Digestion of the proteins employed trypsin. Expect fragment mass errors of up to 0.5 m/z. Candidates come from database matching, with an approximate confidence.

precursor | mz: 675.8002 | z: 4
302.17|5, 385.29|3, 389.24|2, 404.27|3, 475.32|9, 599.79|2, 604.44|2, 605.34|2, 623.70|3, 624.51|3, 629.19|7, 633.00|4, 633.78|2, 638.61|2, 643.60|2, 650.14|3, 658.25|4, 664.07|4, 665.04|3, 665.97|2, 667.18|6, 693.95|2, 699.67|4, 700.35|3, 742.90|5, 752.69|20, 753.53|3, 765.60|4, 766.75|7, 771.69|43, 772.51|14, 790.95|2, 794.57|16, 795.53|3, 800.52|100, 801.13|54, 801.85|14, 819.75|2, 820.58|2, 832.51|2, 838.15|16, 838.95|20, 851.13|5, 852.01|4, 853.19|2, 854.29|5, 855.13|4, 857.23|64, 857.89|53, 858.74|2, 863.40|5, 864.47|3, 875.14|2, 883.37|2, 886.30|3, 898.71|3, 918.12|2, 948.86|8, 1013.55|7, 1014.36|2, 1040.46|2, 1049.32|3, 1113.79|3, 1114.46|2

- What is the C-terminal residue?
  Arginine (R).

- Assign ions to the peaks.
  b3 at 302.17 | b4 at 389.24 | y3 at 404.27 | y4 at 475.32 | y5 at 604.44 | y19^3 at 752.69 | y20^3 at 771.69 | y21-H2O^3 or b22-NH3^3 at 794.57 | y21^3 at 800.52 | y22^3 at 838.15 | y23^3 at 857.23 | y15^2 at 918.12 | b18^2 at 1013.55

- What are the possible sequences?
  1. MGISGPEGHEMC(+57.02)RPEEVEAEATQR	99%

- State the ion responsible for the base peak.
  The peak at m/z 800.52 comes from y21^3, that is, the last 21 residues (SGPEGHEMCRPEEVEAEATQR), charge 3+.

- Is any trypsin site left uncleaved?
  None.